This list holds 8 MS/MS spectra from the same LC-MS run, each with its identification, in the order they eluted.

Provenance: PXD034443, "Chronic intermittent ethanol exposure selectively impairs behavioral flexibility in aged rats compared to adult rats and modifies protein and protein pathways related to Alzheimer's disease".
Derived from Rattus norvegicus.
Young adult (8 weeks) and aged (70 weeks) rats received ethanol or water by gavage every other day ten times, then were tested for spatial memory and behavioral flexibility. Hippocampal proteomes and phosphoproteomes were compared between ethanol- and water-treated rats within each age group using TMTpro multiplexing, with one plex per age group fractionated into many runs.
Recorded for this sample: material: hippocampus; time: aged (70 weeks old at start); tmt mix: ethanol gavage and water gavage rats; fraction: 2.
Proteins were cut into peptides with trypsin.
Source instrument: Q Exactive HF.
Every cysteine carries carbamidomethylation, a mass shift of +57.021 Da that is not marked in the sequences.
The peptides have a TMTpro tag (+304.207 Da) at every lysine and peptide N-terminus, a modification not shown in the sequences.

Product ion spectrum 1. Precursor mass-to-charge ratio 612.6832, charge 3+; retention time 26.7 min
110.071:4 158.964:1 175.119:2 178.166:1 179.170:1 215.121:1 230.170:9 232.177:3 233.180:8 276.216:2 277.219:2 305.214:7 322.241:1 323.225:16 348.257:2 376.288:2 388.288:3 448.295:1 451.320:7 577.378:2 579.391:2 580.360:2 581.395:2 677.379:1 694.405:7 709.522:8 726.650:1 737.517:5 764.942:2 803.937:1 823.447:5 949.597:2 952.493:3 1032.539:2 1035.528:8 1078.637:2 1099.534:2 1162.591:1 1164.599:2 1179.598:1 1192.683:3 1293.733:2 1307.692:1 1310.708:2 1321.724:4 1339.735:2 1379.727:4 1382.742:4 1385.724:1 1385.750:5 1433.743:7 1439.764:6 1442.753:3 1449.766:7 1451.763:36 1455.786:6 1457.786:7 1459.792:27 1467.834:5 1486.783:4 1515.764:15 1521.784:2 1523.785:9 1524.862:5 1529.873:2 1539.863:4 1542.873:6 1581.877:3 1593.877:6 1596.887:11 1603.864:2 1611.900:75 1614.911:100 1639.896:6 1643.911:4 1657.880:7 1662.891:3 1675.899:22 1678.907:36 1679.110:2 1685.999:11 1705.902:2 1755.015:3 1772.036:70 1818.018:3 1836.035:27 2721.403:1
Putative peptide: KM[Oxidation]EENEK (0.90)
Molecular formula: C60[13C]21H137N13[15N]6O25S | Share of listed intensity explained: 13% | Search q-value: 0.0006 | Taxon: Rattus norvegicus | Observed mass: 1835.028 Da
Annotated peaks:
mz,ion
305.214,cleaved tag
451.320,y(1)
580.360,y(2)
677.379,y(3)-NH3
694.405,y(3)
709.522,a(1)
737.517,b(1)
823.447,y(4)
949.597,b(3)-CH4SO
952.493,y(5)
1035.528,y(6)-CH4SO
1078.637,b(4)-CH4SO
1099.534,y(6)
1192.683,b(5)-CH4SO
1321.724,b(6)-CH4SO
1385.724,b(6)
1836.035,prec

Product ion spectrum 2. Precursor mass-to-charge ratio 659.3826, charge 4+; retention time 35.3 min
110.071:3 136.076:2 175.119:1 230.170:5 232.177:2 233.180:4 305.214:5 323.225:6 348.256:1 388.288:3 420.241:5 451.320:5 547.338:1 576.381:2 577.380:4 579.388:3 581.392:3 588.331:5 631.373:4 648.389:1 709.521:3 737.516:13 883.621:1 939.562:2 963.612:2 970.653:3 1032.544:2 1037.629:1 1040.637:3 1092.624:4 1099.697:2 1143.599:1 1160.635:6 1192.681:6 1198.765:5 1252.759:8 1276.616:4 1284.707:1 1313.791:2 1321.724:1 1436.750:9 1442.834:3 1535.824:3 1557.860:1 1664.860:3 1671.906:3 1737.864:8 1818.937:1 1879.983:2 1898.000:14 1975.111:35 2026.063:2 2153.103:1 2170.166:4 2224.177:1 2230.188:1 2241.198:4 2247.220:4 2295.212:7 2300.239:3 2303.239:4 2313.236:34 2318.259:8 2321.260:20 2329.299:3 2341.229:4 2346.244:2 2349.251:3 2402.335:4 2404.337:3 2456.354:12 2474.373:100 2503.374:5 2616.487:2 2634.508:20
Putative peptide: KPENDEDVESKK (0.99)
Molecular formula: C90[13C]28H196N20[15N]8O37 | Share of listed intensity explained: 24% | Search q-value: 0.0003 | Taxon: Rattus norvegicus | Observed mass: 2633.501 Da
Annotated peaks:
mz,ion
305.214,cleaved tag
451.320,y(1)
588.331,b(5)-NH3++
648.389,y(6)-H2O++
709.521,a(1)
737.516,b(1)
883.621,y(2)
963.612,b(3)
970.653,y(3)
1099.697,y(4)
1192.681,b(5)
1198.765,y(5)
1313.791,y(6)
1321.724,b(6)
1436.750,b(7)
1442.834,y(7)
1535.824,b(8)
1557.860,y(8)
1664.860,b(9)
1671.906,y(9)
1879.983,y(11)-H2O
1898.000,y(11)
2634.508,prec

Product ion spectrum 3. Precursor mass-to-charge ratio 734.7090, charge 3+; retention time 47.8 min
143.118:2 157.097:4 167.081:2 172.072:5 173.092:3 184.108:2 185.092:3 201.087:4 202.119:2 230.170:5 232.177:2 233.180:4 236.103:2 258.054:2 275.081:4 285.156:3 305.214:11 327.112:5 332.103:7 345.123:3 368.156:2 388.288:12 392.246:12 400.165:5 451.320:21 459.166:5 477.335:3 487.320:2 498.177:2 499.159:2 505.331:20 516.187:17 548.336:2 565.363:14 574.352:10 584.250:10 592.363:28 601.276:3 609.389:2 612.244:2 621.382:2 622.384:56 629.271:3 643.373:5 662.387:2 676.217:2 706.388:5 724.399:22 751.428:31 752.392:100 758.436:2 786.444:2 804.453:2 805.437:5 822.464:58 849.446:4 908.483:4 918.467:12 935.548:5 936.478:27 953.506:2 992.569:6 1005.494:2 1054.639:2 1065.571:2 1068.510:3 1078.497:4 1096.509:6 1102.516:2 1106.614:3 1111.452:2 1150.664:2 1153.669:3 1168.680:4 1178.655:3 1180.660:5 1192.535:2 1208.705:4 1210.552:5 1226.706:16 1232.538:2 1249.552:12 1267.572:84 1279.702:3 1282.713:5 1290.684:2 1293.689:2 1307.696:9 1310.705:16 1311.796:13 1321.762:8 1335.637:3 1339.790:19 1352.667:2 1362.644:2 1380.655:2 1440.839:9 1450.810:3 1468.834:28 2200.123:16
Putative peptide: SISCPSCNGLAEGNK (0.99)
Molecular formula: C78[13C]14H154N22[15N]4O31S2 | Share of listed intensity explained: 71% | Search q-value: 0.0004 | Taxon: Rattus norvegicus | Observed mass: 2201.105 Da
Annotated peaks:
mz,ion
157.097,PS-CO internal
167.081,PS-H2O internal
172.072,NG internal
173.092,AE-CO internal
185.092,PS internal
201.087,AE internal
275.081,CN internal
285.156,NGL internal
305.214,cleaved tag
327.112,SCP-H2O internal
332.103,CNG internal
345.123,SCP internal
392.246,b(1)
451.320,y(1)
459.166,PSCN internal
477.335,a(2)
487.320,b(2)-H2O
505.331,b(2)
516.187,PSCNG internal
548.336,y(2)-NH3
565.363,y(2)
574.352,b(3)-H2O
592.363,b(3)
622.384,y(3)
629.271,PSCNGL internal
724.399,a(4)
751.428,y(4)
752.392,b(4)
804.453,y(5)-H2O
805.437,y(5)-NH3
822.464,y(5)
849.446,b(5)
908.483,a(6)
918.467,b(6)-H2O
935.548,y(6)
936.478,b(6)
992.569,y(7)
1068.510,a(7)
1078.497,b(7)-H2O
1096.509,b(7)
1106.614,y(8)
1192.535,b(8)-H2O
1210.552,b(8)
1249.552,b(9)-H2O
1267.572,b(9)
1352.667,a(10)
1362.644,b(10)-H2O
1380.655,b(10)

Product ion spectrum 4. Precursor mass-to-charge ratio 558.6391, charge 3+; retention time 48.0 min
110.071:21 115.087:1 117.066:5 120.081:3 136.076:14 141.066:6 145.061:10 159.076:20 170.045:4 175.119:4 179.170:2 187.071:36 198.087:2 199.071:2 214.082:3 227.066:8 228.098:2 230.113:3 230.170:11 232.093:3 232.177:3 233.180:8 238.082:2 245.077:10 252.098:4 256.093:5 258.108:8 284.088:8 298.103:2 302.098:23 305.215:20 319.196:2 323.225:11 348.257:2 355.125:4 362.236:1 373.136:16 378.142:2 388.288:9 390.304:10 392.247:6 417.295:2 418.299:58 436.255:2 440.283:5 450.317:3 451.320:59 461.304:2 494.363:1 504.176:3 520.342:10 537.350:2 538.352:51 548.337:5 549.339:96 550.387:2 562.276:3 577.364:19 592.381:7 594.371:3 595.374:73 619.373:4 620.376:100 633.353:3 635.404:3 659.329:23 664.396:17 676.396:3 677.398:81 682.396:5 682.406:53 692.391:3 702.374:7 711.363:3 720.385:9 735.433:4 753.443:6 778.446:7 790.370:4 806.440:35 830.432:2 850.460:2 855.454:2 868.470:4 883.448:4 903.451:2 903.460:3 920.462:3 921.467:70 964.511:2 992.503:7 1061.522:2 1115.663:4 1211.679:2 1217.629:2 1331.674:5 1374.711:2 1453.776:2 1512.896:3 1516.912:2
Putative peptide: LMAGEDASGSK (0.99)
Molecular formula: C58[13C]14H122N14[15N]4O24S | Share of listed intensity explained: 78% | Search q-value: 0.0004 | Taxon: Rattus norvegicus | Observed mass: 1672.895 Da
Annotated peaks:
mz,ion
117.066,SG-CO internal
141.066,AS-H2O internal
145.061,SG internal
159.076,AS internal
187.071,GE internal
214.082,SGS-H2O internal
227.066,ED-H2O internal
232.093,SGS internal
245.077,ED internal
258.108,AGE internal
284.088,GED-H2O internal
302.098,GED internal
305.215,cleaved tag
373.136,AGED internal
390.304,a(1)
418.299,b(1)
451.320,y(1)
520.342,y(2)-H2O
538.352,y(2)
549.339,b(2)
577.364,y(3)-H2O
592.381,a(3)
595.374,y(3)
620.376,b(3)
664.396,y(4)-H2O
677.398,b(4)
682.406,y(4)
735.433,y(5)-H2O
753.443,y(5)
778.446,a(5)
806.440,b(5)
850.460,y(6)-H2O
868.470,y(6)
903.460,b(6)-H2O
921.467,b(6)
964.511,a(7)
992.503,b(7)
1061.522,b(8)-H2O

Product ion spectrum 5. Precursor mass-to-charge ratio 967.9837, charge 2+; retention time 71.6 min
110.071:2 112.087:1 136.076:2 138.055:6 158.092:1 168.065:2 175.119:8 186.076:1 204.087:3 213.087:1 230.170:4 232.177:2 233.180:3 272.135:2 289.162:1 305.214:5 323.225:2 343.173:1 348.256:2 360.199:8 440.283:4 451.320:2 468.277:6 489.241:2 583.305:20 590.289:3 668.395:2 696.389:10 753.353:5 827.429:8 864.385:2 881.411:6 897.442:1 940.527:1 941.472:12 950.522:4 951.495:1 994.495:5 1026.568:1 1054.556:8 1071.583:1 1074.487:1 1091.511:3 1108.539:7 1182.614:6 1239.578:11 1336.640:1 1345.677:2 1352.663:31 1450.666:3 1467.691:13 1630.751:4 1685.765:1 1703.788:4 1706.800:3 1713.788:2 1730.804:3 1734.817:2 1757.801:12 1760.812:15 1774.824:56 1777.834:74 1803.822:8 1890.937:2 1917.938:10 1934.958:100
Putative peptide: YDIMNLQYTEANR (0.99)
Molecular formula: C78[13C]7H132N20[15N]2O27S | Share of listed intensity explained: 56% | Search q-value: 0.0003 | Taxon: Rattus norvegicus | Observed mass: 1933.953 Da
Annotated peaks:
mz,ion
112.087,immonium R-NH3
136.076,immonium Y
158.092,y(1)-NH3
175.119,y(1)
272.135,y(2)-NH3
289.162,y(2)
305.214,cleaved tag
343.173,y(3)-NH3
360.199,y(3)
440.283,a(1)
468.277,b(1)
489.241,y(4)
583.305,b(2)
590.289,y(5)
668.395,a(3)
696.389,b(3)
753.353,y(6)
827.429,b(4)
864.385,y(7)-NH3
881.411,y(7)
941.472,b(5)
994.495,y(8)
1026.568,a(6)
1054.556,b(6)
1091.511,y(9)-NH3
1108.539,y(9)
1182.614,b(7)
1239.578,y(10)
1345.677,b(8)
1352.663,y(11)
1450.666,y(12)-NH3
1467.691,y(12)
1934.958,prec

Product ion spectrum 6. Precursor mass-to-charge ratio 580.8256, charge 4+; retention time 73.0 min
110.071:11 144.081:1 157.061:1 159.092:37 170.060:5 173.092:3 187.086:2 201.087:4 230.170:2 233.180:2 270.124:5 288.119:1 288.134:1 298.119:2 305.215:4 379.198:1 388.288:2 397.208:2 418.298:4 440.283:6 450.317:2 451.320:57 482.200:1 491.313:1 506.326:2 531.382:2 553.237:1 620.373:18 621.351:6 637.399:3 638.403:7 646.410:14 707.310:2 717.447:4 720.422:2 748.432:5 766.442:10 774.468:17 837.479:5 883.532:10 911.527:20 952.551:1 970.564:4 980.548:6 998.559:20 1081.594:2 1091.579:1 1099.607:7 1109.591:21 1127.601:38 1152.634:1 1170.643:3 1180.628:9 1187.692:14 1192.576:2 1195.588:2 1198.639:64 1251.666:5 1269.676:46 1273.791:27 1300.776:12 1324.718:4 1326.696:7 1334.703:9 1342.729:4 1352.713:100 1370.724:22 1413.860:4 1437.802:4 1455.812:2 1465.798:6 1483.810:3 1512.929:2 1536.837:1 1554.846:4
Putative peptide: LIDAGHSEAATIAEWK (0.99)
Molecular formula: C92[13C]14H168N22[15N]4O31 | Share of listed intensity explained: 80% | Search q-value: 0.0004 | Observed mass: 2319.273 Da
Annotated peaks:
mz,ion
110.071,immonium H
159.092,immonium W
173.092,AT internal
201.087,EA internal
288.119,SEA internal
305.215,cleaved tag
418.298,b(1)
451.320,y(1)
531.382,b(2)
620.373,y(2)-NH3
637.399,y(2)
646.410,b(3)
717.447,b(4)
748.432,y(3)-H2O
766.442,y(3)
774.468,b(5)
837.479,y(4)
883.532,a(6)
911.527,b(6)
970.564,a(7)
980.548,b(7)-H2O
998.559,b(7)
1099.607,a(8)
1109.591,b(8)-H2O
1127.601,b(8)
1170.643,a(9)
1180.628,b(9)-H2O
1198.639,b(9)
1251.666,b(10)-H2O
1269.676,b(10)
1342.729,a(11)
1352.713,b(11)-H2O
1370.724,b(11)
1455.812,a(12)
1465.798,b(12)-H2O
1483.810,b(12)
1536.837,b(13)-H2O
1554.846,b(13)

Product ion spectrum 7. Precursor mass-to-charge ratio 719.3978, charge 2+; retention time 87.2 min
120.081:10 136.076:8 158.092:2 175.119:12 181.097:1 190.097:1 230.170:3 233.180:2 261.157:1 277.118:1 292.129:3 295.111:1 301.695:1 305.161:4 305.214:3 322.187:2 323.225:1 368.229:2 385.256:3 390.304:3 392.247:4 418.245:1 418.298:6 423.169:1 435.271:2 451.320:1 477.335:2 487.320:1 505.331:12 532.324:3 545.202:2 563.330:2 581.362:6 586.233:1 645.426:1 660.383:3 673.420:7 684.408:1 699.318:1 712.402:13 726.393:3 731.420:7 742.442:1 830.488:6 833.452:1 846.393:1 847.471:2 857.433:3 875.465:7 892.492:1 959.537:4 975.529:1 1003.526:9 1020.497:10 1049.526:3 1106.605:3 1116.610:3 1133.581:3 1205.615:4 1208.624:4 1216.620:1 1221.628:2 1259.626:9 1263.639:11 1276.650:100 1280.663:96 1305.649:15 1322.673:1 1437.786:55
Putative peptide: LYMYQLFR (0.99)
Molecular formula: C63[13C]7H105N13[15N]2O15S | Share of listed intensity explained: 34% | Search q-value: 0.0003 | Taxon: Rattus norvegicus | Observed mass: 1436.781 Da
Annotated peaks:
mz,ion
120.081,immonium F
136.076,immonium Y
158.092,y(1)-NH3
175.119,y(1)
305.161,y(2)-NH3
305.214,cleaved tag
322.187,y(2)
390.304,a(1)
418.245,y(3)-NH3
418.298,b(1)
423.169,MYQ internal
435.271,y(3)
563.330,y(4)
581.362,b(2)
586.233,YMYQ internal
684.408,a(3)
712.402,b(3)
726.393,y(5)
847.471,a(4)
857.433,y(6)
875.465,b(4)
975.529,a(5)
1003.526,b(5)
1020.497,y(7)
1116.610,b(6)
1437.786,prec

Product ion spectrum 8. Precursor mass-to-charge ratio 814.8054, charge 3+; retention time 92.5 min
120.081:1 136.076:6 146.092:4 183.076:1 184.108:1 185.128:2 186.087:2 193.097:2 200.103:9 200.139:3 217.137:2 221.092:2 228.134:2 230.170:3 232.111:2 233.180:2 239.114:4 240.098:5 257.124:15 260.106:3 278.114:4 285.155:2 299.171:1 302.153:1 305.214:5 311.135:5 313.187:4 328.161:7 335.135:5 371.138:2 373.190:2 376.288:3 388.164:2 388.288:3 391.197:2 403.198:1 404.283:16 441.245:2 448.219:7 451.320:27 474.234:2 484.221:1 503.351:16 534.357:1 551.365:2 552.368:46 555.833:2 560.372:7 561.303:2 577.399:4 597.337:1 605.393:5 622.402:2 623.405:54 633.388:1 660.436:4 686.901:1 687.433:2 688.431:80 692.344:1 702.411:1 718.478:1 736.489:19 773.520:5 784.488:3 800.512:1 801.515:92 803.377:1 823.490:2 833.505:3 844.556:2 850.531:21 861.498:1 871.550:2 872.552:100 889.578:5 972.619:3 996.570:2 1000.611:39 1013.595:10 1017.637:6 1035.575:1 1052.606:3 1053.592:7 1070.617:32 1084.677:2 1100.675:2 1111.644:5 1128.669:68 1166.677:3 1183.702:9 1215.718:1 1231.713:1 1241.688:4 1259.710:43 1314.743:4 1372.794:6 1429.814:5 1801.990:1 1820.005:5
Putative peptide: VVGQLAQQMIGYNLATK (0.99)
Molecular formula: C97[13C]14H186N24[15N]4O30S | Share of listed intensity explained: 91% | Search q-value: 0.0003 | Taxon: Rattus norvegicus | Observed mass: 2441.394 Da
Annotated peaks:
mz,ion
136.076,immonium Y
185.128,LA internal
186.087,GQ internal
193.097,GY-CO internal
200.103,AQ internal
200.139,NL-CO internal
221.092,GY internal
228.134,NL internal
232.111,QM-CO internal
257.124,QQ internal
260.106,QM internal
278.114,YN internal
285.155,VGQ internal
299.171,GQL internal
302.153,MIG internal
305.214,cleaved tag
313.187,QLA internal
328.161,AQQ internal
335.135,GYN internal
373.190,QMI internal
376.288,a(1)
388.164,QQM internal
391.197,YNL internal
404.283,b(1)
441.245,QLAQ internal
448.219,IGYN internal
451.320,y(1)
503.351,b(2)
534.357,y(2)-H2O
552.368,y(2)
560.372,b(3)
605.393,y(3)-H2O
623.405,y(3)
660.436,a(4)
688.431,b(4)
718.478,y(4)-H2O
736.489,y(4)
773.520,a(5)
784.488,b(5)-NH3
801.515,b(5)
833.505,y(5)-NH3
844.556,a(6)
850.531,y(5)
872.552,b(6)
972.619,a(7)
996.570,y(6)-NH3
1000.611,b(7)
1013.595,y(6)
1052.606,y(7)-H2O
1053.592,y(7)-NH3
1070.617,y(7)
1100.675,a(8)
1111.644,b(8)-NH3
1128.669,b(8)
1166.677,y(8)-NH3
1183.702,y(8)
1231.713,a(9)
1259.710,b(9)
1314.743,y(9)
1372.794,b(10)
1429.814,b(11)
1801.990,b(14)-H2O
1820.005,b(14)